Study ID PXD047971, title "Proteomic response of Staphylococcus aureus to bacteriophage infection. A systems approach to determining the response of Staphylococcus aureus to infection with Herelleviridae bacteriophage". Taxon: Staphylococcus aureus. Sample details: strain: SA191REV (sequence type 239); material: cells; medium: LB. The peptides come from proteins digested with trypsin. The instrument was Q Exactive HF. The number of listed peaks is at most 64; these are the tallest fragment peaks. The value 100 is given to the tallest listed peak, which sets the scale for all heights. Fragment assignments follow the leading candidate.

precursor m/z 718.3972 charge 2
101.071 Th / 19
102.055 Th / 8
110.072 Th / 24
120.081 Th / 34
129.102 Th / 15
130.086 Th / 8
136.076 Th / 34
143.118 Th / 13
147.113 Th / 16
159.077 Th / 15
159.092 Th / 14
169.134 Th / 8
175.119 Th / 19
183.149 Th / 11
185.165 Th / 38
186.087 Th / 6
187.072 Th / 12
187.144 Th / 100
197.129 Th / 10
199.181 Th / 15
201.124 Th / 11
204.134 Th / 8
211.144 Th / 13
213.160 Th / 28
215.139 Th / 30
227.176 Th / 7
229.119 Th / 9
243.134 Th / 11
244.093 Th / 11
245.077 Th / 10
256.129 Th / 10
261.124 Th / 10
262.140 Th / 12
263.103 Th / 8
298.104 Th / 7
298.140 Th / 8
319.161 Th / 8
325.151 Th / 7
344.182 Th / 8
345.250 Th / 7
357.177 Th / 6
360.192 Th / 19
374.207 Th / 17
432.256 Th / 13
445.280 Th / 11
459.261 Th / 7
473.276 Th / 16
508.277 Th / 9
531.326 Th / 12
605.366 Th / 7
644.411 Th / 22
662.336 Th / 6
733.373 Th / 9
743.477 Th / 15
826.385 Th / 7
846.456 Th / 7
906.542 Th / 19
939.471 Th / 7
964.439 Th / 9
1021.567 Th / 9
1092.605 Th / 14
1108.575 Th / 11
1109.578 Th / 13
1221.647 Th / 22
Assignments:
175.12 y1
432.26 y4
531.33 y5
644.41 y6
743.48 y7
906.54 y8
1021.57 y9
1092.61 y10
1221.65 y11
215.14 b2
344.18 b3
197.13 b2-H2O
187.14 a2
102.06 E immonium
136.08 Y immonium
ID: TIEADYVLVTVGR (confidence 0.90)
PTMs: none | Error: +5.6 ppm | Intensity explained: 36% | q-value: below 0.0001